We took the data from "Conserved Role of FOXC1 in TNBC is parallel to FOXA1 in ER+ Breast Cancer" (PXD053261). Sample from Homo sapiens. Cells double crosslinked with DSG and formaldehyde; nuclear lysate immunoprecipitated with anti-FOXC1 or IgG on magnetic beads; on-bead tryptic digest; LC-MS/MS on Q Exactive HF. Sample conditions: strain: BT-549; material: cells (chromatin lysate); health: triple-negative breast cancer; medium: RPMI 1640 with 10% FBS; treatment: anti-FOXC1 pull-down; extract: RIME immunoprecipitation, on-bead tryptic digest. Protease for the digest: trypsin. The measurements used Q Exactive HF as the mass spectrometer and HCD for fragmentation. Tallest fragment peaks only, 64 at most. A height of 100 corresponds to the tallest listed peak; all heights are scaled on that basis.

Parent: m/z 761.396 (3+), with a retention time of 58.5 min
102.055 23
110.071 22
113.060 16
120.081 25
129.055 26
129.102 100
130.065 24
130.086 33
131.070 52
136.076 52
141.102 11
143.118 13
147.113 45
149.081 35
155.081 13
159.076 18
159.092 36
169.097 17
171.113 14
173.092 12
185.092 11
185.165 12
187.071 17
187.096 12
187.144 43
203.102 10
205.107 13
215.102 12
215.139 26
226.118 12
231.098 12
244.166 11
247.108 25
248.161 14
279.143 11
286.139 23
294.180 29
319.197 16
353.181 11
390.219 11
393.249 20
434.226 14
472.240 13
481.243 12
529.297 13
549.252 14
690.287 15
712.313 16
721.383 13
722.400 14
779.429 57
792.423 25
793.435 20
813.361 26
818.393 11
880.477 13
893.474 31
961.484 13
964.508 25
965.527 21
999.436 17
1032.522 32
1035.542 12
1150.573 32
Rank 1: TLKGETTTEAVDAATAEK(lac)VFK - 75%
Neutral mass: 2281.166 Da
Assignments: 102.055 E immonium; 120.081 F immonium; 129.102 y1-H2O; 130.086 y1-NH3; 147.113 y1; 187.144 a2; 215.139 b2; 286.139 AVD internal; 294.180 y2; 393.249 y3; 472.240 b9-H2O++; 481.243 b9++; 529.297 b5; 722.400 y5; 793.435 y6; 961.484 b9; 965.527 y8; 1032.522 b10